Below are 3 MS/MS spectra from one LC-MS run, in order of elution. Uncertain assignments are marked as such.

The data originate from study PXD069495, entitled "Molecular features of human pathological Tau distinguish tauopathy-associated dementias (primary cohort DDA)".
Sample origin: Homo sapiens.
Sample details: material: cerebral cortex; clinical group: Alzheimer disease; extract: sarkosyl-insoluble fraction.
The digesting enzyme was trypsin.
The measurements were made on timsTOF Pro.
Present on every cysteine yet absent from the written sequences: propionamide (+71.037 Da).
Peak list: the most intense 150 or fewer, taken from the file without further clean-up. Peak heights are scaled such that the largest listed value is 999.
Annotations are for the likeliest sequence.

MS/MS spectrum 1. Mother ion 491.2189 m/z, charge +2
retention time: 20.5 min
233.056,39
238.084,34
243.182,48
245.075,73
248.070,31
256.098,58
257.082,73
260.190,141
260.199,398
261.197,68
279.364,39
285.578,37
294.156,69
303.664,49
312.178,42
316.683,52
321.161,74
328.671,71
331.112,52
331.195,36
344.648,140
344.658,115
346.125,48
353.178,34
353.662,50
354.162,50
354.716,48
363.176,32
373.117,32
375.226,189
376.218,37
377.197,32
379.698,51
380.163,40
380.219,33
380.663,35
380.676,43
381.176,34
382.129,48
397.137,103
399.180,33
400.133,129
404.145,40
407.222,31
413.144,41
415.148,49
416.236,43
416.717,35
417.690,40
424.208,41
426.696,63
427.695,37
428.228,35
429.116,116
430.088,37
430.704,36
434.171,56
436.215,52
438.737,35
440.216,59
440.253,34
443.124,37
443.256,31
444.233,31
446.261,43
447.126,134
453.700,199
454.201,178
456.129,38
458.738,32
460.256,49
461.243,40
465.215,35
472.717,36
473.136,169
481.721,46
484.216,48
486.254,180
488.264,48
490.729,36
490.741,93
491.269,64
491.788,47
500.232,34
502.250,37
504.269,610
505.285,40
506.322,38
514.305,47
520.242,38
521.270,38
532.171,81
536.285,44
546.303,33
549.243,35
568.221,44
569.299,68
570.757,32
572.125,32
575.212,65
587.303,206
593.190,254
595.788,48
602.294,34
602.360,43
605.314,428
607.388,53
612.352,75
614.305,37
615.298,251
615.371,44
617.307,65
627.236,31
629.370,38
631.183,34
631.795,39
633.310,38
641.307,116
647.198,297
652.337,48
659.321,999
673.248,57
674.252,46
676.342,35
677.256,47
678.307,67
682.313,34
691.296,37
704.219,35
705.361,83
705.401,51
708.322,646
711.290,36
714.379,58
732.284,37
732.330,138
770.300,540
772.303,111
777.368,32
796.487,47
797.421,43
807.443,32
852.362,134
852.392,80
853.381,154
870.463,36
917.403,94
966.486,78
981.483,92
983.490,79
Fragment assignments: no ion series assigned
Possible peptides: no reliable match

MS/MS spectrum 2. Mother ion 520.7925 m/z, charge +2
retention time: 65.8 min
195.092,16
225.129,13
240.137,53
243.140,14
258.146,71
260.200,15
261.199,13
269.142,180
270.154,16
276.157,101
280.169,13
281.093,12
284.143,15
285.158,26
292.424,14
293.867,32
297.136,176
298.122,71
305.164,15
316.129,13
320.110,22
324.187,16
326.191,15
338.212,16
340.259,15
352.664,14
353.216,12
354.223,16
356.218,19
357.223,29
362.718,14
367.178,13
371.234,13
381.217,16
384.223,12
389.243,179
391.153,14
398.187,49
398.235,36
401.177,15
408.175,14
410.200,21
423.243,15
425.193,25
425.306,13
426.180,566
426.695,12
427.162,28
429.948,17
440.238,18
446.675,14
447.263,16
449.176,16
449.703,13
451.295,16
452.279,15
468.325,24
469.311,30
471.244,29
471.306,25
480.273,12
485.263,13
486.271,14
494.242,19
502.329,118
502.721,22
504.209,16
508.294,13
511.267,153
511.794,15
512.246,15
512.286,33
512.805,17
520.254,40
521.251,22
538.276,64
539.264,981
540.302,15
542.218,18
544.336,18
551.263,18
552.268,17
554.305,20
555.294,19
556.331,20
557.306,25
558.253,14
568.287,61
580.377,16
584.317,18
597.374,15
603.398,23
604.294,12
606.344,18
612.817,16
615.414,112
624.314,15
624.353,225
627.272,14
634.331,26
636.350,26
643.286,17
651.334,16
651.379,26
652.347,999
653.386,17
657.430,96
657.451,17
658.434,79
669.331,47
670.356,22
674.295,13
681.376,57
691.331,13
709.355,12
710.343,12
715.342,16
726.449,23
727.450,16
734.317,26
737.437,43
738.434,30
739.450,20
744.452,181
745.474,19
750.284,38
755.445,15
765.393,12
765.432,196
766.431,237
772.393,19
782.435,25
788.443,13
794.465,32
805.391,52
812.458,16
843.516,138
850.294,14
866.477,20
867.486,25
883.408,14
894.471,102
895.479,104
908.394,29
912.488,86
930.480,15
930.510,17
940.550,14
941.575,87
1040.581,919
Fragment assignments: no ion series assigned
Possible peptides: unknown

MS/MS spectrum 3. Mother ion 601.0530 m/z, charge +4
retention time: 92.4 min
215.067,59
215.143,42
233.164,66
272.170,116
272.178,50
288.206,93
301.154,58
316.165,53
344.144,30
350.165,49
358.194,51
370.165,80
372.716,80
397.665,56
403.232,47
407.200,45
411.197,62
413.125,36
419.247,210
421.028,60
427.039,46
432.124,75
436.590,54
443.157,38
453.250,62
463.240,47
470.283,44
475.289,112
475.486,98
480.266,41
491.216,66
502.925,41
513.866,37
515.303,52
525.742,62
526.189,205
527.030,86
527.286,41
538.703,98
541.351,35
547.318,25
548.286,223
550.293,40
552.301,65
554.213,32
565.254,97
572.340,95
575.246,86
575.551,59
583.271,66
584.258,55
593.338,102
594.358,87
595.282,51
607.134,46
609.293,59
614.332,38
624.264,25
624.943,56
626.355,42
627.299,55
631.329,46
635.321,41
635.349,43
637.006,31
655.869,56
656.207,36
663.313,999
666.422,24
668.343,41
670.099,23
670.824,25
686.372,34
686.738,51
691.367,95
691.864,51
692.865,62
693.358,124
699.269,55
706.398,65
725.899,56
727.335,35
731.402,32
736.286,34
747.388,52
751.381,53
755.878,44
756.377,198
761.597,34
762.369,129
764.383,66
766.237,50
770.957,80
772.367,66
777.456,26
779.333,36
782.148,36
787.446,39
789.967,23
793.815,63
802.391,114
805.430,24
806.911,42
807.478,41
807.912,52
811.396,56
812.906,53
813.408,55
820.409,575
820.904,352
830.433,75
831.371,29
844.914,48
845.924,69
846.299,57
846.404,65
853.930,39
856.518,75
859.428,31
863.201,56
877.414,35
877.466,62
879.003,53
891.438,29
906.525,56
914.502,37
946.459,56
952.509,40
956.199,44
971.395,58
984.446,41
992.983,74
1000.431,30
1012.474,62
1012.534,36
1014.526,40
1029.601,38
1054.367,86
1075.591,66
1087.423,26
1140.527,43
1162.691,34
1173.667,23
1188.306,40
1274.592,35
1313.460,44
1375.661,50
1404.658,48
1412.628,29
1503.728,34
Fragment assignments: no ion series assigned
Possible peptides: unassigned